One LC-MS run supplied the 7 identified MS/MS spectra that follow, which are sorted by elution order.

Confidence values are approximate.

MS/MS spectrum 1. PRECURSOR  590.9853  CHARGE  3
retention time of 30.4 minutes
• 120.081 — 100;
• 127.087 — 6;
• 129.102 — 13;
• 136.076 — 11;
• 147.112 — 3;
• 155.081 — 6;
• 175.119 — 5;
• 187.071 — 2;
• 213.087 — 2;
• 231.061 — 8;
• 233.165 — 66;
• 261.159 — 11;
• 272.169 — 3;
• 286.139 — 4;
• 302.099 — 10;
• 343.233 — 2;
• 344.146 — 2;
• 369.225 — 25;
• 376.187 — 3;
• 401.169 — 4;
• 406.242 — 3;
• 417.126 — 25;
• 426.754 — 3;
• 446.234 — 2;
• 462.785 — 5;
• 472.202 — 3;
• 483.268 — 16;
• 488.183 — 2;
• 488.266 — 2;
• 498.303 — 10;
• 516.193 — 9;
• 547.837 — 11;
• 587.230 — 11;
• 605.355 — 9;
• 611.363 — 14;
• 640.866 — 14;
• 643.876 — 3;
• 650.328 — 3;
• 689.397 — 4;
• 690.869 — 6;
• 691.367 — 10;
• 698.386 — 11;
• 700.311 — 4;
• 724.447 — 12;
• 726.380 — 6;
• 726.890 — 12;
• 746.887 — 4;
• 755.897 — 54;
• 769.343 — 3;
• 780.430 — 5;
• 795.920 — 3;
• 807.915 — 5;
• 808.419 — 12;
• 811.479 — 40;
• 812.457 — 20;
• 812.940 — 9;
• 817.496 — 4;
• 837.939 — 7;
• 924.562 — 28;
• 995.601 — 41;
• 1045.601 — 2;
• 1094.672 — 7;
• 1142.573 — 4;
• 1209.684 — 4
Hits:
  FLDDADVALSLKNPPR (99%)
Monoisotopic mass: 1769.9312 Da; Explained intensity: 74%; Cleavages seen: 14 of 15; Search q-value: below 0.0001
Peak assignments:
• 120.081 — 100 <imm. F>;
• 127.087 — 6 <n/a>;
• 129.102 — 13 <n/a>;
• 136.076 — 11 <n/a>;
• 147.112 — 3 <n/a>;
• 155.081 — 6 <n/a>;
• 175.119 — 5 <y(1)>;
• 187.071 — 2 <internal-DA>;
• 213.087 — 2 <n/a>;
• 231.061 — 8 <internal-DD>;
• 233.165 — 66 <a(2)>;
• 261.159 — 11 <b(2)>;
• 272.169 — 3 <y(2)>;
• 286.139 — 4 <internal-ADV>;
• 302.099 — 10 <internal-DDA>;
• 343.233 — 2 <n/a>;
• 344.146 — 2 <internal-LDD>;
• 369.225 — 25 <y(3)>;
• 376.187 — 3 <b(3)>;
• 401.169 — 4 <internal-DADV>;
• 406.242 — 3 <y(7) 2+>;
• 417.126 — 25 <internal-DDAD>;
• 426.754 — 3 <n/a>;
• 446.234 — 2 <n/a>;
• 462.785 — 5 <y(8) 2+>;
• 472.202 — 3 <n/a>;
• 483.268 — 16 <y(4)>;
• 488.183 — 2 <n/a>;
• 488.266 — 2 <n/a>;
• 498.303 — 10 <y(9) 2+>;
• 516.193 — 9 <n/a>;
• 547.837 — 11 <y(10) 2+>;
• 587.230 — 11 <n/a>;
• 605.355 — 9 <y(11) 2+>;
• 611.363 — 14 <y(5)>;
• 640.866 — 14 <y(12) 2+>;
• 643.876 — 3 <n/a>;
• 650.328 — 3 <n/a>;
• 689.397 — 4 <n/a>;
• 690.869 — 6 <n/a>;
• 691.367 — 10 <n/a>;
• 698.386 — 11 <y(13) 2+>;
• 700.311 — 4 <n/a>;
• 724.447 — 12 <y(6)>;
• 726.380 — 6 <n/a>;
• 726.890 — 12 <n/a>;
• 746.887 — 4 <y(14)-H2O 2+>;
• 755.897 — 54 <y(14) 2+>;
• 769.343 — 3 <n/a>;
• 780.430 — 5 <n/a>;
• 795.920 — 3 <n/a>;
• 807.915 — 5 <n/a>;
• 808.419 — 12 <n/a>;
• 811.479 — 40 <y(7)>;
• 812.457 — 20 <n/a>;
• 812.940 — 9 <n/a>;
• 817.496 — 4 <n/a>;
• 837.939 — 7 <n/a>;
• 924.562 — 28 <y(8)>;
• 995.601 — 41 <y(9)>;
• 1045.601 — 2 <n/a>;
• 1094.672 — 7 <y(10)>;
• 1142.573 — 4 <b(11)-H2O>;
• 1209.684 — 4 <n/a>

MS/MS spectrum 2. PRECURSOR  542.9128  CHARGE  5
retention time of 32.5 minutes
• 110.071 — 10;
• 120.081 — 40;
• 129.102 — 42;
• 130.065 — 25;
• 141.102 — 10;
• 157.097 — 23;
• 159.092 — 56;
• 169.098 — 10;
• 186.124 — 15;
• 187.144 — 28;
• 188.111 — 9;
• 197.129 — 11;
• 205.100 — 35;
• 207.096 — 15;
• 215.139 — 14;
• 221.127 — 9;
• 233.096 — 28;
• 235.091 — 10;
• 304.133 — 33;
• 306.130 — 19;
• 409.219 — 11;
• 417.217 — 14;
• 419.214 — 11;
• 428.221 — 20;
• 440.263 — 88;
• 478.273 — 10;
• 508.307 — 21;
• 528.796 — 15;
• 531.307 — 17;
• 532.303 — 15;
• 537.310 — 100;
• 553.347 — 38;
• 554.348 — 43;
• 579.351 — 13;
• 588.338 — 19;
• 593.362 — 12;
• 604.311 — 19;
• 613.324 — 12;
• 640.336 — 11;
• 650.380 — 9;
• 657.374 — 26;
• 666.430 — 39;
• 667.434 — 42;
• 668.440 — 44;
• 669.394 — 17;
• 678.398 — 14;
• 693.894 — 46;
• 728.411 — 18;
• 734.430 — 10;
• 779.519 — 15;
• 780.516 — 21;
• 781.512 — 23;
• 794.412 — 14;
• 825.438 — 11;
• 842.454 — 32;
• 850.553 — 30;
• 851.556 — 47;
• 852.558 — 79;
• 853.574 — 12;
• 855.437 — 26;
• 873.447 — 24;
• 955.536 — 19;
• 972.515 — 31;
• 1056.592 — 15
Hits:
  GKITSTLTLKNPTLWTLNAPHLYK (90%)
Monoisotopic mass: 2709.5218 Da; Explained intensity: 24%; Cleavages seen: 9 of 23; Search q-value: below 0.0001
Peak assignments:
• 110.071 — 10 <imm. H>;
• 120.081 — 40 <n/a>;
• 129.102 — 42 <y(1)-H2O>;
• 130.065 — 25 <n/a>;
• 141.102 — 10 <b(3)-H2O 2+>;
• 157.097 — 23 <n/a>;
• 159.092 — 56 <imm. W>;
• 169.098 — 10 <b(2)-NH3>;
• 186.124 — 15 <b(2)>;
• 187.144 — 28 <n/a>;
• 188.111 — 9 <n/a>;
• 197.129 — 11 <n/a>;
• 205.100 — 35 <n/a>;
• 207.096 — 15 <n/a>;
• 215.139 — 14 <n/a>;
• 221.127 — 9 <n/a>;
• 233.096 — 28 <n/a>;
• 235.091 — 10 <n/a>;
• 304.133 — 33 <n/a>;
• 306.130 — 19 <n/a>;
• 409.219 — 11 <n/a>;
• 417.217 — 14 <n/a>;
• 419.214 — 11 <n/a>;
• 428.221 — 20 <n/a>;
• 440.263 — 88 <n/a>;
• 478.273 — 10 <y(8) 2+>;
• 508.307 — 21 <n/a>;
• 528.796 — 15 <y(9) 2+>;
• 531.307 — 17 <n/a>;
• 532.303 — 15 <n/a>;
• 537.310 — 100 <n/a>;
• 553.347 — 38 <n/a>;
• 554.348 — 43 <n/a>;
• 579.351 — 13 <b(11) 2+>;
• 588.338 — 19 <b(6)>;
• 593.362 — 12 <n/a>;
• 604.311 — 19 <n/a>;
• 613.324 — 12 <y(10)-NH3 2+>;
• 640.336 — 11 <y(5)-NH3>;
• 650.380 — 9 <n/a>;
• 657.374 — 26 <y(5)>;
• 666.430 — 39 <n/a>;
• 667.434 — 42 <n/a>;
• 668.440 — 44 <n/a>;
• 669.394 — 17 <b(13)-H2O 2+>;
• 678.398 — 14 <b(13) 2+>;
• 693.894 — 46 <n/a>;
• 728.411 — 18 <y(6)>;
• 734.430 — 10 <n/a>;
• 779.519 — 15 <n/a>;
• 780.516 — 21 <n/a>;
• 781.512 — 23 <n/a>;
• 794.412 — 14 <n/a>;
• 825.438 — 11 <y(7)-NH3>;
• 842.454 — 32 <y(7)>;
• 850.553 — 30 <n/a>;
• 851.556 — 47 <n/a>;
• 852.558 — 79 <n/a>;
• 853.574 — 12 <n/a>;
• 855.437 — 26 <n/a>;
• 873.447 — 24 <n/a>;
• 955.536 — 19 <y(8)>;
• 972.515 — 31 <n/a>;
• 1056.592 — 15 <y(9)>
Another precursor seems to contribute: TMALLIPAPR (2+, m/z 541.82): b(2) 233.10 | b(3) 304.13 | b(4) 417.22 | y(4) 440.26 | y(5) 553.35 | y(6) 666.43 | y(7) 779.52 | y(8) 850.55

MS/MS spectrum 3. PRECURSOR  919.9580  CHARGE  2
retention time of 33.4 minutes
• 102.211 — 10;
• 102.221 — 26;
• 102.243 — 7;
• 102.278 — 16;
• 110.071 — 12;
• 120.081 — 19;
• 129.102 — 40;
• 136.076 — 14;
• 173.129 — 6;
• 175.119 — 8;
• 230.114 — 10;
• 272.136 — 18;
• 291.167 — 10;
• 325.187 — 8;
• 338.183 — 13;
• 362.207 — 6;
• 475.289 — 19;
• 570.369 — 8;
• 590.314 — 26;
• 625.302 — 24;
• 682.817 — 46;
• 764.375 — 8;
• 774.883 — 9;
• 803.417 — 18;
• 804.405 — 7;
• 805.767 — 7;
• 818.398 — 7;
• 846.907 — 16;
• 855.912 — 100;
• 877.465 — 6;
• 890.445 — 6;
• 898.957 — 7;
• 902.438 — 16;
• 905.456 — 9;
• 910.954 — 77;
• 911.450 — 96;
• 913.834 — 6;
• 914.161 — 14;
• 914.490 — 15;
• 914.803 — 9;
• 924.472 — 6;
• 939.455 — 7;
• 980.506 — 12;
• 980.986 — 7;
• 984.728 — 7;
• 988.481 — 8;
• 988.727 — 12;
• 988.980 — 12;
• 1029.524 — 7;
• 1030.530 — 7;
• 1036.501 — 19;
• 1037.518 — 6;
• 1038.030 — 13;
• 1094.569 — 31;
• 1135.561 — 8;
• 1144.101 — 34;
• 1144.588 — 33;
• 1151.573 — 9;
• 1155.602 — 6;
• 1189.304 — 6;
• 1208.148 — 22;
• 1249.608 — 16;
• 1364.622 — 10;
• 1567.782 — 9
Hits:
  RDFIRDMISDDLASGK (99%)
Monoisotopic mass: 1837.8992 Da; Explained intensity: 47%; Cleavages seen: 9 of 15; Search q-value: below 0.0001
Peak assignments:
• 102.211 — 10 <n/a>;
• 102.221 — 26 <n/a>;
• 102.243 — 7 <n/a>;
• 102.278 — 16 <n/a>;
• 110.071 — 12 <n/a>;
• 120.081 — 19 <imm. F>;
• 129.102 — 40 <y(1)-H2O>;
• 136.076 — 14 <n/a>;
• 173.129 — 6 <n/a>;
• 175.119 — 8 <n/a>;
• 230.114 — 10 <n/a>;
• 272.136 — 18 <b(2)>;
• 291.167 — 10 <y(3)>;
• 325.187 — 8 <n/a>;
• 338.183 — 13 <n/a>;
• 362.207 — 6 <y(4)>;
• 475.289 — 19 <y(5)>;
• 570.369 — 8 <n/a>;
• 590.314 — 26 <y(6)>;
• 625.302 — 24 <b(10) 2+>;
• 682.817 — 46 <b(11) 2+>;
• 764.375 — 8 <n/a>;
• 774.883 — 9 <b(13) 2+>;
• 803.417 — 18 <b(6)>;
• 804.405 — 7 <n/a>;
• 805.767 — 7 <n/a>;
• 818.398 — 7 <b(14) 2+>;
• 846.907 — 16 <b(15) 2+>;
• 855.912 — 100 <n/a>;
• 877.465 — 6 <n/a>;
• 890.445 — 6 <n/a>;
• 898.957 — 7 <n/a>;
• 902.438 — 16 <n/a>;
• 905.456 — 9 <y(9)>;
• 910.954 — 77 <precursor-H2O 2+>;
• 911.450 — 96 <precursor-NH3 2+>;
• 913.834 — 6 <n/a>;
• 914.161 — 14 <n/a>;
• 914.490 — 15 <n/a>;
• 914.803 — 9 <n/a>;
• 924.472 — 6 <n/a>;
• 939.455 — 7 <n/a>;
• 980.506 — 12 <n/a>;
• 980.986 — 7 <n/a>;
• 984.728 — 7 <n/a>;
• 988.481 — 8 <n/a>;
• 988.727 — 12 <n/a>;
• 988.980 — 12 <n/a>;
• 1029.524 — 7 <b(8)-H2O>;
• 1030.530 — 7 <b(8)-NH3>;
• 1036.501 — 19 <y(10)>;
• 1037.518 — 6 <n/a>;
• 1038.030 — 13 <n/a>;
• 1094.569 — 31 <n/a>;
• 1135.561 — 8 <n/a>;
• 1144.101 — 34 <n/a>;
• 1144.588 — 33 <n/a>;
• 1151.573 — 9 <n/a>;
• 1155.602 — 6 <n/a>;
• 1189.304 — 6 <n/a>;
• 1208.148 — 22 <n/a>;
• 1249.608 — 16 <b(10)>;
• 1364.622 — 10 <b(11)>;
• 1567.782 — 9 <y(14)>

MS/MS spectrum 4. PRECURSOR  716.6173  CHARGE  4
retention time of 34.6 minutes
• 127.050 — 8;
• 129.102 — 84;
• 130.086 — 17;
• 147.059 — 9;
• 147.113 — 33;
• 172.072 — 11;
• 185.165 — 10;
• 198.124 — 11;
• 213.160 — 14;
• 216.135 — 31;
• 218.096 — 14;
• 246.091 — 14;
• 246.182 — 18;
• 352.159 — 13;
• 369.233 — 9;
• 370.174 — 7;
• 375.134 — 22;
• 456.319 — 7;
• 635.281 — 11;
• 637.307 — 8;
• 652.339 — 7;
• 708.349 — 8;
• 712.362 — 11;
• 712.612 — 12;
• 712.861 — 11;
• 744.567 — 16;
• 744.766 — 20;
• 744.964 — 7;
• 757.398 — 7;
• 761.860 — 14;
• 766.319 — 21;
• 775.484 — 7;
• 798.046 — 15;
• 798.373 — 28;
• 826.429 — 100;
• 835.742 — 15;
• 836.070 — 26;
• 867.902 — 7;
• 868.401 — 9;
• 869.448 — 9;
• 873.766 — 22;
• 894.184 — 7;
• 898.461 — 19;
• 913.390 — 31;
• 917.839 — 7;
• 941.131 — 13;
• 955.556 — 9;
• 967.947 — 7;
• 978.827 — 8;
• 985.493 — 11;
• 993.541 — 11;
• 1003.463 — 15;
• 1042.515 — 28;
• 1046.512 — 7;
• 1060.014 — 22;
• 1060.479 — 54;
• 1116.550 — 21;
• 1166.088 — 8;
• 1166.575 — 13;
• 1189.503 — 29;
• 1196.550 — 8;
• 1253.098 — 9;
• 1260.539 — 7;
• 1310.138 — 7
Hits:
  GNSKPAAELYRDFMGRDPDAEALLVK (90%)
Monoisotopic mass: 2862.4334 Da; Explained intensity: 41%; Cleavages seen: 8 of 25; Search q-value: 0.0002
Peak assignments:
• 127.050 — 8 <n/a>;
• 129.102 — 84 <y(1)-H2O>;
• 130.086 — 17 <y(1)-NH3>;
• 147.059 — 9 <n/a>;
• 147.113 — 33 <y(1)>;
• 172.072 — 11 <b(2)>;
• 185.165 — 10 <n/a>;
• 198.124 — 11 <n/a>;
• 213.160 — 14 <n/a>;
• 216.135 — 31 <n/a>;
• 218.096 — 14 <n/a>;
• 246.091 — 14 <n/a>;
• 246.182 — 18 <y(2)>;
• 352.159 — 13 <n/a>;
• 369.233 — 9 <n/a>;
• 370.174 — 7 <b(4)-NH3>;
• 375.134 — 22 <n/a>;
• 456.319 — 7 <n/a>;
• 635.281 — 11 <n/a>;
• 637.307 — 8 <n/a>;
• 652.339 — 7 <n/a>;
• 708.349 — 8 <n/a>;
• 712.362 — 11 <precursor-NH3 4+>;
• 712.612 — 12 <precursor-NH3 4+ 13C>;
• 712.861 — 11 <precursor-NH3 4+ 13C2>;
• 744.567 — 16 <n/a>;
• 744.766 — 20 <n/a>;
• 744.964 — 7 <n/a>;
• 757.398 — 7 <n/a>;
• 761.860 — 14 <n/a>;
• 766.319 — 21 <n/a>;
• 775.484 — 7 <n/a>;
• 798.046 — 15 <b(22) 3+>;
• 798.373 — 28 <b(22) 3+ 13C>;
• 826.429 — 100 <y(22) 3+>;
• 835.742 — 15 <b(23) 3+>;
• 836.070 — 26 <b(23) 3+ 13C>;
• 867.902 — 7 <n/a>;
• 868.401 — 9 <n/a>;
• 869.448 — 9 <n/a>;
• 873.766 — 22 <n/a>;
• 894.184 — 7 <n/a>;
• 898.461 — 19 <n/a>;
• 913.390 — 31 <n/a>;
• 917.839 — 7 <n/a>;
• 941.131 — 13 <n/a>;
• 955.556 — 9 <y(9)>;
• 967.947 — 7 <n/a>;
• 978.827 — 8 <n/a>;
• 985.493 — 11 <n/a>;
• 993.541 — 11 <n/a>;
• 1003.463 — 15 <b(18) 2+>;
• 1042.515 — 28 <n/a>;
• 1046.512 — 7 <y(18)-NH3 2+>;
• 1060.014 — 22 <n/a>;
• 1060.479 — 54 <n/a>;
• 1116.550 — 21 <n/a>;
• 1166.088 — 8 <n/a>;
• 1166.575 — 13 <n/a>;
• 1189.503 — 29 <n/a>;
• 1196.550 — 8 <b(22) 2+>;
• 1253.098 — 9 <b(23) 2+>;
• 1260.539 — 7 <n/a>;
• 1310.138 — 7 <n/a>
Another precursor seems to contribute: KITIPDPNNIGPMTTWPPR (3+, m/z 716.71): b(4) 456.32 | y(6) 757.40 | y(8) 985.49 | b(9) 993.54 | y(9) 1042.52

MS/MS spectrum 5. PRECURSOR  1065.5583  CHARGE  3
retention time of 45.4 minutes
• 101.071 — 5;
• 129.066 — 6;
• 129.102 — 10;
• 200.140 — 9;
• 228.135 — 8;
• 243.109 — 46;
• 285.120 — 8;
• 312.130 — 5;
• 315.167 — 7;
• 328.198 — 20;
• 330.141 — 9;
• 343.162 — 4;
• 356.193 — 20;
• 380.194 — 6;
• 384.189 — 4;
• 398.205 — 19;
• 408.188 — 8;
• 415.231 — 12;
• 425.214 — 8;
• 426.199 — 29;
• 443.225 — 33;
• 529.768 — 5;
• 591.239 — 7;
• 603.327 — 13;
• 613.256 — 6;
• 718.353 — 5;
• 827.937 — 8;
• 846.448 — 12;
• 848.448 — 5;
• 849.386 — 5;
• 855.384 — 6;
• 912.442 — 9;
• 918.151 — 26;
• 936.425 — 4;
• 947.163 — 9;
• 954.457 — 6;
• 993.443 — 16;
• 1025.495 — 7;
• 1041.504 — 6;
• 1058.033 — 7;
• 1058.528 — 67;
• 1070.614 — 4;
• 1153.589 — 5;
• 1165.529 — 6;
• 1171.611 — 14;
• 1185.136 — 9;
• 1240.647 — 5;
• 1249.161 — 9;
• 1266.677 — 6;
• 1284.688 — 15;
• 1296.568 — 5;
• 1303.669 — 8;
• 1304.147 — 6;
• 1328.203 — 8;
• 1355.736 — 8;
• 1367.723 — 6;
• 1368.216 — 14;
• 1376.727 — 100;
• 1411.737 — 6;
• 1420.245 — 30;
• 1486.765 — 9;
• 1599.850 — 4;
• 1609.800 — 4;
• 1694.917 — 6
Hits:
  GANLSPSAQNDLEVAKIMALIPDKDWNGVK (99%)
Monoisotopic mass: 3193.6441 Da; Explained intensity: 73%; Cleavages seen: 16 of 29; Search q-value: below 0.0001
Peak assignments:
• 101.071 — 5 <a(2)>;
• 129.066 — 6 <b(2)>;
• 129.102 — 10 <y(1)-H2O>;
• 200.140 — 9 <internal-AK>;
• 228.135 — 8 <internal-NL>;
• 243.109 — 46 <b(3)>;
• 285.120 — 8 <n/a>;
• 312.130 — 5 <n/a>;
• 315.167 — 7 <internal-NLS>;
• 328.198 — 20 <a(4)>;
• 330.141 — 9 <n/a>;
• 343.162 — 4 <internal-NDL>;
• 356.193 — 20 <b(4)>;
• 380.194 — 6 <n/a>;
• 384.189 — 4 <internal-PSAQ>;
• 398.205 — 19 <n/a>;
• 408.188 — 8 <n/a>;
• 415.231 — 12 <a(5)>;
• 425.214 — 8 <b(5)-H2O>;
• 426.199 — 29 <b(5)-NH3>;
• 443.225 — 33 <b(5)>;
• 529.768 — 5 <y(9) 2+>;
• 591.239 — 7 <n/a>;
• 603.327 — 13 <y(5)>;
• 613.256 — 6 <internal-PSAQND>;
• 718.353 — 5 <y(6)>;
• 827.937 — 8 <n/a>;
• 846.448 — 12 <y(7)>;
• 848.448 — 5 <n/a>;
• 849.386 — 5 <n/a>;
• 855.384 — 6 <n/a>;
• 912.442 — 9 <n/a>;
• 918.151 — 26 <n/a>;
• 936.425 — 4 <n/a>;
• 947.163 — 9 <n/a>;
• 954.457 — 6 <n/a>;
• 993.443 — 16 <n/a>;
• 1025.495 — 7 <n/a>;
• 1041.504 — 6 <y(9)-NH3>;
• 1058.033 — 7 <n/a>;
• 1058.528 — 67 <y(9)>;
• 1070.614 — 4 <n/a>;
• 1153.589 — 5 <n/a>;
• 1165.529 — 6 <n/a>;
• 1171.611 — 14 <y(10)>;
• 1185.136 — 9 <y(21) 2+>;
• 1240.647 — 5 <y(22)-NH3 2+>;
• 1249.161 — 9 <y(22) 2+>;
• 1266.677 — 6 <y(11)-H2O>;
• 1284.688 — 15 <y(11)>;
• 1296.568 — 5 <n/a>;
• 1303.669 — 8 <n/a>;
• 1304.147 — 6 <n/a>;
• 1328.203 — 8 <y(24) 2+>;
• 1355.736 — 8 <y(12)>;
• 1367.723 — 6 <y(25)-H2O 2+>;
• 1368.216 — 14 <y(25)-NH3 2+>;
• 1376.727 — 100 <y(25) 2+>;
• 1411.737 — 6 <y(26)-NH3 2+>;
• 1420.245 — 30 <y(26) 2+>;
• 1486.765 — 9 <y(13)>;
• 1599.850 — 4 <y(14)>;
• 1609.800 — 4 <n/a>;
• 1694.917 — 6 <n/a>
Another precursor seems to contribute: STWDTPGPDLESLNLSSVMTAGSGNDMSAVR (3+, m/z 1065.82): b(5) 591.24 | y(8) 849.39 | y(9) 936.43 | y(10) 993.44 | y(12) 1165.53 | y(13) 1296.57

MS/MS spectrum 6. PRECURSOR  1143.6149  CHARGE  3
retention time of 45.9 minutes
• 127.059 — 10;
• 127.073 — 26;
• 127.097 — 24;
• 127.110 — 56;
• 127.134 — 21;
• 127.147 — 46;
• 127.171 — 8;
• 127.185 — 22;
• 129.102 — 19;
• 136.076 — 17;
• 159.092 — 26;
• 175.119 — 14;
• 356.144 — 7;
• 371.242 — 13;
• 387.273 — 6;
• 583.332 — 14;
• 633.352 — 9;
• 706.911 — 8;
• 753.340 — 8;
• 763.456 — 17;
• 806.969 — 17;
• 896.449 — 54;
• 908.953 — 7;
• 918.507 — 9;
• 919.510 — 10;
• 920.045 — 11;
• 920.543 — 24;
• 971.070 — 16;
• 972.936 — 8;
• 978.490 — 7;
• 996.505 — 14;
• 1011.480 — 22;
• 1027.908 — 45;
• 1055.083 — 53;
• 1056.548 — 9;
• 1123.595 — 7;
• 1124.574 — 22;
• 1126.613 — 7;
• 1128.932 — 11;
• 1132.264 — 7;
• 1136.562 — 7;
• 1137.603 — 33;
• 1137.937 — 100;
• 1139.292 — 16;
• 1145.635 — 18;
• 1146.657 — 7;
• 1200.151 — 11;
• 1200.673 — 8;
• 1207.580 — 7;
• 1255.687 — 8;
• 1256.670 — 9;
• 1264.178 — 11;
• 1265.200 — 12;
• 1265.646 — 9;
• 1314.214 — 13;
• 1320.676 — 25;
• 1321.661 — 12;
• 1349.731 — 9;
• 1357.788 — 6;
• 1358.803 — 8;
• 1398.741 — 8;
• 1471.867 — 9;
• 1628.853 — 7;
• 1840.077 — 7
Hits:
  MTDRRIVITGIGVISPLGNDLASTWEAMKAGR (90%)
Monoisotopic mass: 3427.8068 Da; Explained intensity: 35%; Cleavages seen: 9 of 31; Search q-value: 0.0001
Peak assignments:
• 127.059 — 10 <n/a>;
• 127.073 — 26 <n/a>;
• 127.097 — 24 <n/a>;
• 127.110 — 56 <n/a>;
• 127.134 — 21 <n/a>;
• 127.147 — 46 <n/a>;
• 127.171 — 8 <n/a>;
• 127.185 — 22 <n/a>;
• 129.102 — 19 <n/a>;
• 136.076 — 17 <n/a>;
• 159.092 — 26 <imm. W>;
• 175.119 — 14 <y(1)>;
• 356.144 — 7 <n/a>;
• 371.242 — 13 <n/a>;
• 387.273 — 6 <n/a>;
• 583.332 — 14 <n/a>;
• 633.352 — 9 <y(6)>;
• 706.911 — 8 <b(13) 2+>;
• 753.340 — 8 <n/a>;
• 763.456 — 17 <b(14) 2+>;
• 806.969 — 17 <b(15) 2+>;
• 896.449 — 54 <n/a>;
• 908.953 — 7 <y(17) 2+>;
• 918.507 — 9 <n/a>;
• 919.510 — 10 <n/a>;
• 920.045 — 11 <n/a>;
• 920.543 — 24 <n/a>;
• 971.070 — 16 <n/a>;
• 972.936 — 8 <n/a>;
• 978.490 — 7 <n/a>;
• 996.505 — 14 <n/a>;
• 1011.480 — 22 <n/a>;
• 1027.908 — 45 <y(29) 3+>;
• 1055.083 — 53 <b(20) 2+>;
• 1056.548 — 9 <n/a>;
• 1123.595 — 7 <n/a>;
• 1124.574 — 22 <n/a>;
• 1126.613 — 7 <b(10)-NH3>;
• 1128.932 — 11 <n/a>;
• 1132.264 — 7 <n/a>;
• 1136.562 — 7 <y(10)>;
• 1137.603 — 33 <precursor-H2O 3+>;
• 1137.937 — 100 <precursor-NH3 3+>;
• 1139.292 — 16 <n/a>;
• 1145.635 — 18 <n/a>;
• 1146.657 — 7 <n/a>;
• 1200.151 — 11 <n/a>;
• 1200.673 — 8 <n/a>;
• 1207.580 — 7 <y(11)>;
• 1255.687 — 8 <n/a>;
• 1256.670 — 9 <n/a>;
• 1264.178 — 11 <n/a>;
• 1265.200 — 12 <n/a>;
• 1265.646 — 9 <n/a>;
• 1314.214 — 13 <n/a>;
• 1320.676 — 25 <y(12)>;
• 1321.661 — 12 <n/a>;
• 1349.731 — 9 <n/a>;
• 1357.788 — 6 <n/a>;
• 1358.803 — 8 <n/a>;
• 1398.741 — 8 <b(26) 2+>;
• 1471.867 — 9 <n/a>;
• 1628.853 — 7 <n/a>;
• 1840.077 — 7 <n/a>

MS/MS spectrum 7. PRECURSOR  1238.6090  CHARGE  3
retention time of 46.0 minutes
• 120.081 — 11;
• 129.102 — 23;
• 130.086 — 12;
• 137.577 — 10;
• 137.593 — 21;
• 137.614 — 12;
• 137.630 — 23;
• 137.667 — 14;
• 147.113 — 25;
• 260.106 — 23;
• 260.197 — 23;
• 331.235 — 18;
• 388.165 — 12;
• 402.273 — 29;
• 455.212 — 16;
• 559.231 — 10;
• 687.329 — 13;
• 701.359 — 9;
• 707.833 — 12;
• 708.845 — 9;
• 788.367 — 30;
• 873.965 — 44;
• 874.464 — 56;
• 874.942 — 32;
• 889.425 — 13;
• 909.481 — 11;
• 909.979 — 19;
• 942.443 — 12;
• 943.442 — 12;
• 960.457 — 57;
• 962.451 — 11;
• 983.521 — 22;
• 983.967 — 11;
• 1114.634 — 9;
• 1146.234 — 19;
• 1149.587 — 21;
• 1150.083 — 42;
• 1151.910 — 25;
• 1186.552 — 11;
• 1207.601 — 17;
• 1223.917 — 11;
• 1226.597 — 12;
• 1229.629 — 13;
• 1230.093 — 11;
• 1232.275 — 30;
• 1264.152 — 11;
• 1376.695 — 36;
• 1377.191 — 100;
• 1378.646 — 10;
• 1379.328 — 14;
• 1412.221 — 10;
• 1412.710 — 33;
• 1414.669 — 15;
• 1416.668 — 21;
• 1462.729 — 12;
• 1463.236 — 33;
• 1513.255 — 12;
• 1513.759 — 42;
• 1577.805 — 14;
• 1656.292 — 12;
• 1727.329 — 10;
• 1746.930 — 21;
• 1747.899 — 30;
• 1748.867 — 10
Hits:
  MQQGNKTTAP(+15.99)EVDFGEFAPATYAEWREAAVAALK (90%)
Monoisotopic mass: 3712.7832 Da; Explained intensity: 43%; Cleavages seen: 15 of 33
Peak assignments:
• 120.081 — 11 <imm. F>;
• 129.102 — 23 <y(1)-H2O>;
• 130.086 — 12 <y(1)-NH3>;
• 137.577 — 10 <n/a>;
• 137.593 — 21 <n/a>;
• 137.614 — 12 <n/a>;
• 137.630 — 23 <n/a>;
• 137.667 — 14 <n/a>;
• 147.113 — 25 <y(1)>;
• 260.106 — 23 <b(2)>;
• 260.197 — 23 <y(2)>;
• 331.235 — 18 <y(3)>;
• 388.165 — 12 <b(3)>;
• 402.273 — 29 <y(4)>;
• 455.212 — 16 <n/a>;
• 559.231 — 10 <b(5)>;
• 687.329 — 13 <b(6)>;
• 701.359 — 9 <n/a>;
• 707.833 — 12 <n/a>;
• 708.845 — 9 <n/a>;
• 788.367 — 30 <b(7)>;
• 873.965 — 44 <y(16) 2+>;
• 874.464 — 56 <y(16) 2+ 13C>;
• 874.942 — 32 <n/a>;
• 889.425 — 13 <b(8)>;
• 909.481 — 11 <y(17) 2+>;
• 909.979 — 19 <y(17) 2+ 13C>;
• 942.443 — 12 <b(9)-H2O>;
• 943.442 — 12 <b(9)-NH3>;
• 960.457 — 57 <b(9)>;
• 962.451 — 11 <n/a>;
• 983.521 — 22 <n/a>;
• 983.967 — 11 <n/a>;
• 1114.634 — 9 <y(10)>;
• 1146.234 — 19 <n/a>;
• 1149.587 — 21 <y(21) 2+>;
• 1150.083 — 42 <y(21) 2+ 13C>;
• 1151.910 — 25 <n/a>;
• 1186.552 — 11 <n/a>;
• 1207.601 — 17 <n/a>;
• 1223.917 — 11 <n/a>;
• 1226.597 — 12 <n/a>;
• 1229.629 — 13 <n/a>;
• 1230.093 — 11 <n/a>;
• 1232.275 — 30 <n/a>;
• 1264.152 — 11 <n/a>;
• 1376.695 — 36 <n/a>;
• 1377.191 — 100 <n/a>;
• 1378.646 — 10 <n/a>;
• 1379.328 — 14 <n/a>;
• 1412.221 — 10 <n/a>;
• 1412.710 — 33 <n/a>;
• 1414.669 — 15 <n/a>;
• 1416.668 — 21 <b(13)>;
• 1462.729 — 12 <n/a>;
• 1463.236 — 33 <n/a>;
• 1513.255 — 12 <n/a>;
• 1513.759 — 42 <n/a>;
• 1577.805 — 14 <n/a>;
• 1656.292 — 12 <n/a>;
• 1727.329 — 10 <n/a>;
• 1746.930 — 21 <y(16)>;
• 1747.899 — 30 <n/a>;
• 1748.867 — 10 <n/a>

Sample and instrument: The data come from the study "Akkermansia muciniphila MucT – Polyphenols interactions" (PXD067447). Organism(s): Akkermansia muciniphila ATCC BAA-835. Experimental condition: strain: MucT (ATCC BAA-835); material: cells; medium: basal medium; treatment: vehicle control; time: 12 h. Cleavage enzyme: trypsin. MS2 spectra: HCD, acquired on Orbitrap Exploris 480.